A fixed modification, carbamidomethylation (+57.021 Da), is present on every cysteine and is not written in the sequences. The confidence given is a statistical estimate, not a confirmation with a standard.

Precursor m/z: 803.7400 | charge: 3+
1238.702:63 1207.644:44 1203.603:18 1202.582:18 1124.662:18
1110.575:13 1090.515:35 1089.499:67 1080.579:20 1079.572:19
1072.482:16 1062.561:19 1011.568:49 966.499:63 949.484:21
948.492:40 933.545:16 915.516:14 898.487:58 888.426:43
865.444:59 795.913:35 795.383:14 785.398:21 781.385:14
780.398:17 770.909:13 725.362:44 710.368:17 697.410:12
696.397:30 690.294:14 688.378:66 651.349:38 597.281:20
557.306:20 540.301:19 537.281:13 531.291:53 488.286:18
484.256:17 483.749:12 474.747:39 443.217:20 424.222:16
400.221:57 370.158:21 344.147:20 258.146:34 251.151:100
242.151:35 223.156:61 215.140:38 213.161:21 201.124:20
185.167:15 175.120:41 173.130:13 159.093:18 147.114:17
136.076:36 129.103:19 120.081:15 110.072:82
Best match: HLPTISSETLQLSNYSTHPIGN, probability 0.99
Precursor mass error: +0.4 ppm | Protein match: Mediator of RNA polymerase II transcription subunit 14 (MED14, O60244) | Position in protein: 511-532 | Taxon: Homo sapiens | Stretches of unproven order: H1-L2, P3-E8, S13-N14, S16-T17, P19-I20, G21-N22
Peak identities: y4 = 400.221, y5 +H = 537.281, y7 +ST = 725.362, y8 +Y = 888.426, y10 +SN = 1089.499, y11 +L = 1202.582, b2 +HL = 251.151, b8 = 865.444, b9 +T = 966.499, b9 2+ = 483.749, b10 +L = 1079.572, b11 +Q = 1207.644, b20 2+ = 1110.575, y10-NH3 = 1072.482, b8-H2O 2+ = 424.222, b9-H2O = 948.492, b9-H2O 2+ = 474.747, b10-H2O 2+ = 531.291, a2 = 223.156, int(IS-CO) = 173.130, int(IS) = 201.124, int(TI) = 215.140, int(LQ) = 242.151, imm. H = 110.072, imm. Y = 136.076, b10 13C = 1080.579

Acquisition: The sample comes from Homo sapiens. Which fragmentation method? HCD.